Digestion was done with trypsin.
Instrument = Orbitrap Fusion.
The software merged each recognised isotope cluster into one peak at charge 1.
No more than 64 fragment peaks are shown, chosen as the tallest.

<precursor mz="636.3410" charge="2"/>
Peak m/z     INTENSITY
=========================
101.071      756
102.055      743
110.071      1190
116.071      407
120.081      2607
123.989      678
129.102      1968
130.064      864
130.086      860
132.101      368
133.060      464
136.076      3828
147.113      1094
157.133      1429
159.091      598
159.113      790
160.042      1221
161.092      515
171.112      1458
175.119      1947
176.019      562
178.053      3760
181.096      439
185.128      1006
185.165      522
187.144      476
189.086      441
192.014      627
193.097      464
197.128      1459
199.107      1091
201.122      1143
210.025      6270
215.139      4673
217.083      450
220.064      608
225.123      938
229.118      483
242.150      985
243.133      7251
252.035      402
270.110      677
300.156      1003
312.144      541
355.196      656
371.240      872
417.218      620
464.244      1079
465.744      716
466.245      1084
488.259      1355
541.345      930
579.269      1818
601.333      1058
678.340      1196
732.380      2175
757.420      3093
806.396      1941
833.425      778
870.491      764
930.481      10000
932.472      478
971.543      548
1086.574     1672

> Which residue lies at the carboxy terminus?
Arginine (R).

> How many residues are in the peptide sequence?
It contains 11 residues.

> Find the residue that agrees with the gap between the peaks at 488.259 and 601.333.
Taking the difference yields 113.074, in agreement with leucine or isoleucine (L/I), residue mass 113.084.

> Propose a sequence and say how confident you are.
ELVPTMLANQR - almost certain

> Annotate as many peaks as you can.
y8 930.481 | b2 243.133 | a2 215.139 | y6 732.380 | y1 175.119 | y4 488.259 | y5 601.333 | b2-18 225.123 | y7 833.425 | immonium Q 101.071 | a1 102.055 | y8(2+) 465.744 | y3 417.218

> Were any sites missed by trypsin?
None.

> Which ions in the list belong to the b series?
b2.

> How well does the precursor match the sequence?
Compared with the calculated m/z (636.3425), the error amounts to -2.3 ppm.